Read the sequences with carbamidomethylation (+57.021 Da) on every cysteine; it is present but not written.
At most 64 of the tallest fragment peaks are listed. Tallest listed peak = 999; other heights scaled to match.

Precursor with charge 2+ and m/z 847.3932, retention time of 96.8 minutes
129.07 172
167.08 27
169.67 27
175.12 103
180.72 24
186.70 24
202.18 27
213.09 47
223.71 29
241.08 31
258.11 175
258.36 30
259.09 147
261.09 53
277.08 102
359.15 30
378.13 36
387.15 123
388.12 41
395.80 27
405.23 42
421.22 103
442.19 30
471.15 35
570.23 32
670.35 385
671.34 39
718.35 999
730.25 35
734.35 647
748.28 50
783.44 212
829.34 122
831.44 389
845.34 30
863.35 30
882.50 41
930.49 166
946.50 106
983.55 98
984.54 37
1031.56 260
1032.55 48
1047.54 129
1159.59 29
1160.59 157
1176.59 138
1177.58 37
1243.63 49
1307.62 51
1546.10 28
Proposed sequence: GAEEM(ox)ETVIPTDVMR (0.98)
Mods: oxidation on M5 | Monoisotopic mass: 1692.7699 Da | Error: +1.2 ppm | Intensity explained: 50% | Bond coverage: 9 of 14 | Protein match: protein deglycase (PARK7, H0YWD3)
Interpreted peaks: {"b2+": 129.07, "y1+": 175.12, "EE-H2O internal": 241.08, "b3+": 258.11, "EE internal": 259.09, "EM(ox) internal": 277.08, "a4+": 359.15, "M(ox)ET internal": 378.13, "b4+": 387.15, "y3+": 405.23, "y6+": 718.35, "y7+": 831.44, "b8-H2O+": 845.34, "y9+": 1031.56, "y10+": 1160.59, "y11-CH4SO+": 1243.63, "y11+": 1307.62}

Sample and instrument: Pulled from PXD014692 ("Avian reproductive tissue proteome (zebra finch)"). Taxonomy: Taeniopygia guttata. Sample conditions: run type: fraction series; extract: RIPA buffer protein extract, SDS-PAGE in-gel tryptic digest. Enzyme: trypsin. Acquisition: HCD on Q Exactive.